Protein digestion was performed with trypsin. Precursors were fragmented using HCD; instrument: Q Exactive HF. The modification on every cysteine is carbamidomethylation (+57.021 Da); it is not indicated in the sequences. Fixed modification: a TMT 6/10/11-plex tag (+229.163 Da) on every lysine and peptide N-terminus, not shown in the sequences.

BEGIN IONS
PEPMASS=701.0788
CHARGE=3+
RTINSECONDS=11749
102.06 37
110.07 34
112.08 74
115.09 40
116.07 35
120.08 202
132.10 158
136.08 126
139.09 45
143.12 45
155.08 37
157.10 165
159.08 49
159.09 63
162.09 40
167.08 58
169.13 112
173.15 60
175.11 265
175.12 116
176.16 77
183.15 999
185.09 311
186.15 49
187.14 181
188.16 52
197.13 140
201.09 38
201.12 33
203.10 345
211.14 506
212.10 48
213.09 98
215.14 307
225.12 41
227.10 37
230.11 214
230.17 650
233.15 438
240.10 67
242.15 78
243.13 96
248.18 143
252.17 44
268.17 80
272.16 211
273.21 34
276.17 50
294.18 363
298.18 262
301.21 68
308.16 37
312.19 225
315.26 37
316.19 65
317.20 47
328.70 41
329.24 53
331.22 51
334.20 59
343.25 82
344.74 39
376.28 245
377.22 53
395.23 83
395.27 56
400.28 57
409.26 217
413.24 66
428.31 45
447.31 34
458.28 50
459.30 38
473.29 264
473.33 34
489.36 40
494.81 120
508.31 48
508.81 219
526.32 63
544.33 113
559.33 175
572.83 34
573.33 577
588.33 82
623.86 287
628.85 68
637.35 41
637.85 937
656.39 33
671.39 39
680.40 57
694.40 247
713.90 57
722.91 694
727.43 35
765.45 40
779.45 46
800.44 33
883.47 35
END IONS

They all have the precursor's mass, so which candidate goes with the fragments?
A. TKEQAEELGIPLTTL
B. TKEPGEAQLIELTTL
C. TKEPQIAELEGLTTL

A, TKEQAEELGIPLTTL. Ion types: b and y; matched: 14 for A, 6 for B and 6 for C.

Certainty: near certain
Ion assignments: {"132.10": "y1", "233.15": "y2", "334.20": "y3", "544.33": "y5", "331.22": "b1", "344.74": "b2²⁺", "409.26": "b3²⁺", "473.29": "b4²⁺", "508.81": "b5²⁺", "573.33": "b6²⁺", "637.85": "b7²⁺", "694.40": "b8²⁺", "722.91": "b9²⁺", "779.45": "b10²⁺", "215.14": "y2-H2O", "316.19": "y3-H2O", "526.32": "y5-H2O", "628.85": "b7-H2O²⁺", "713.90": "b9-H2O²⁺", "268.17": "int(GIP)", "294.18": "int(PLT-H2O)", "312.19": "int(PLT)", "413.24": "int(ELGI)", "102.06": "immonium E", "230.17": "tag ion"}